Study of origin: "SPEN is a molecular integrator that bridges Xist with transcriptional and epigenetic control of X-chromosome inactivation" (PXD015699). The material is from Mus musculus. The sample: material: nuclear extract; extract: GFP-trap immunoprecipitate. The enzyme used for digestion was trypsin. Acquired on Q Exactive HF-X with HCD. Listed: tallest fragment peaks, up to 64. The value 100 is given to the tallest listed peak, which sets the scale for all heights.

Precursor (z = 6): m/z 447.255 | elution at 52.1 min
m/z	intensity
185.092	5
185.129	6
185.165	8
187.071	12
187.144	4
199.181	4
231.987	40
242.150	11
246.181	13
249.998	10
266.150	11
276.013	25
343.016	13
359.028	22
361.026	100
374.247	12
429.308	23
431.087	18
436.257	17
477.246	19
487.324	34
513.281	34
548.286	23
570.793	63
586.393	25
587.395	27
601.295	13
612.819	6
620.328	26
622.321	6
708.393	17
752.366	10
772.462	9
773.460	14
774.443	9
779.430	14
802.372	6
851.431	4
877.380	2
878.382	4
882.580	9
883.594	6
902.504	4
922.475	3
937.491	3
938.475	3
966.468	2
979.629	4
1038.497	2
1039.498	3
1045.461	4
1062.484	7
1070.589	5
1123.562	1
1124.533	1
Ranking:
1. RLDSENSPYLNLPISPPAKKPLTK 90%
PTMs: none | Calculated mass: 2677.4803 Da | Matched intensity: 9% | Backbone bonds with an ion: 6 of 23 | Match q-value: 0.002 | Source protein: Steroid hormone receptor ERR2 (Esrrb, Q61539) | Taxon: Mus musculus | Neutral mass: 2677.486 Da
Fragment matches: 586.393 = y5+, 601.295 = b5+, 802.372 = b7+, 882.580 = y8+, 938.475 = b17-H2O++, 979.629 = y9+, 1045.461 = b9-NH3+, 1062.484 = b9+